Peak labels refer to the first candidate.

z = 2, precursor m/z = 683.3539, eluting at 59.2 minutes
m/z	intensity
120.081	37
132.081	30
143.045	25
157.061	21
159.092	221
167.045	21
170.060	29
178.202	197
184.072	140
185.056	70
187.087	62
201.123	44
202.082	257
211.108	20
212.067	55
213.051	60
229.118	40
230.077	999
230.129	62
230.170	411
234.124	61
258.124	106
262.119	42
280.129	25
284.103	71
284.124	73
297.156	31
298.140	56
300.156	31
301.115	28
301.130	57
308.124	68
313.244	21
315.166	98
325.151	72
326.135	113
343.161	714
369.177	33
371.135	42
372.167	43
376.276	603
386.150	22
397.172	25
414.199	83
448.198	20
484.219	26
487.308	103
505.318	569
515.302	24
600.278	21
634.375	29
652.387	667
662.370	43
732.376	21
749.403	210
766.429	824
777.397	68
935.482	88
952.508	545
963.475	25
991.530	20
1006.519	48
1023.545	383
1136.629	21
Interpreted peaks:
120.081	Imm-F
159.092	Imm-W
201.123	DI-CO internal
202.082	a2
212.067	b2-H2O
213.051	b2-NH3
229.118	DI internal
230.077	b2
230.129	AW-CO internal
230.170	tag ion
234.124	NF-CO internal
258.124	AW internal
262.119	NF internal
300.156	DIA internal
301.130	WN internal
315.166	a3
325.151	b3-H2O
326.135	b3-NH3
343.161	b3
372.167	AWN internal
376.276	y1
397.172	b4-NH3
414.199	b4
448.198	WNF internal
487.308	y2-H2O
505.318	y2
600.278	b5
634.375	y3-H2O
652.387	y3
749.403	y4-NH3
766.429	y4
935.482	y5-NH3
952.508	y5
1006.519	y6-NH3
1023.545	y6
1136.629	y7
Sequence: NDIAWNFEK(tmt)
Assignment confidence: 99%
Chemical formula: C60[13C]4H93N14[15N]O18
Bond coverage: 7 of 8
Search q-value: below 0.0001
Taxon: Mus musculus
Measured neutral mass: 1364.693 Da
Order not fixed by the main ion series: N1-D2

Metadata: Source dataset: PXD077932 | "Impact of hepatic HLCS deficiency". Sample origin: Mus musculus. Sample details: run type: fraction series; material: liver; genotype: Hlcs floxed; time: 24 h fasted; tmt mix: eGFP-injected control and iCre-injected Hlcs liver knockout; fraction: 15. Enzymatic digestion was performed using trypsin. Tandem mass spectra were obtained on Orbitrap Fusion Lumos by means of HCD fragmentation.